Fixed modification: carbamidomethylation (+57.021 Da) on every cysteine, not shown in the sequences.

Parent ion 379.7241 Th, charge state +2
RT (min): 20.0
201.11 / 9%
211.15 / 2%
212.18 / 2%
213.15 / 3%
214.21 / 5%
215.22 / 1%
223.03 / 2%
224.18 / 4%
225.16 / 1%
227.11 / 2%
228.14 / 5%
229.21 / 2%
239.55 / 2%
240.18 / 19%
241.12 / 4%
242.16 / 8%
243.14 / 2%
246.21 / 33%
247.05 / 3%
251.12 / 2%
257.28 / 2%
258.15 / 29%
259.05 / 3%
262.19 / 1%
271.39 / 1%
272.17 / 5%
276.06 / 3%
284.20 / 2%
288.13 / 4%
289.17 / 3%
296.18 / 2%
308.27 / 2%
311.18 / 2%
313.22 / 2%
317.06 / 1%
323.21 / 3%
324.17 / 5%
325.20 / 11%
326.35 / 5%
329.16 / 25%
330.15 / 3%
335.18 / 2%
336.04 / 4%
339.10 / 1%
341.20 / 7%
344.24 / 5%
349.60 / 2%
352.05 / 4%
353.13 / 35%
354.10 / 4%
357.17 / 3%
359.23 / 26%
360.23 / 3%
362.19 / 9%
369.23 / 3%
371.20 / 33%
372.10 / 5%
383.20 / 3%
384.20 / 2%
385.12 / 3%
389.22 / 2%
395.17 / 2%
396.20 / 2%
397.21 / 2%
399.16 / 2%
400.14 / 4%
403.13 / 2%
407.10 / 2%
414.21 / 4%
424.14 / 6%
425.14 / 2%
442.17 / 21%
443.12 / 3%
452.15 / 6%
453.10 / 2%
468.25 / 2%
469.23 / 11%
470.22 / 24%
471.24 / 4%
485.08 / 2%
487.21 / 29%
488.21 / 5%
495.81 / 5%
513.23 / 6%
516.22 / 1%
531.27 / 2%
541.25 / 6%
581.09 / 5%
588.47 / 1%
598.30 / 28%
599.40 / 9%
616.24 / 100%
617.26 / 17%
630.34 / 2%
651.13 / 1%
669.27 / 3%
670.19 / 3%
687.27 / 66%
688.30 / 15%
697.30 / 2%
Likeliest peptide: AAEQLVK (99%)
Modifications: none
Chemical formula: C33H59N9O11
Calculated monoisotopic mass: 757.4334 Da
Explained intensity: 49%
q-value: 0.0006
From protein: Hydroxymethylpyrimidine/phosphomethylpyrimidine kinase (thiD, O31620)
Protein's organism: Bacillus subtilis
Neutral mass: 757.434 Da
Ion assignments: 246.21: y2, 341.20: y3-18, 359.23: y3, 360.23: y3 isotope, 400.14: b4, 469.23: y4-18, 470.22: y4-17, 471.24: y4-17 isotope, 487.21: y4, 488.21: y4 isotope, 513.23: b5, 598.30: y5-18, 599.40: y5-18 isotope, 616.24: y5, 617.26: y5 isotope, 669.27: y6-18, 687.27: y6, 688.30: y6 isotope

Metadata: Derived from Bacillus subtilis subsp. subtilis NCIB 3610 = ATCC 6051 = DSM 10. Conditions of this sample: strain: NCIB 3610; material: pellicle biofilm cells; time: 32 h. The proteins underwent trypsin digestion. Frag. method: HCD. Fragments were measured at unit resolution, so match them within 0.5 m/z.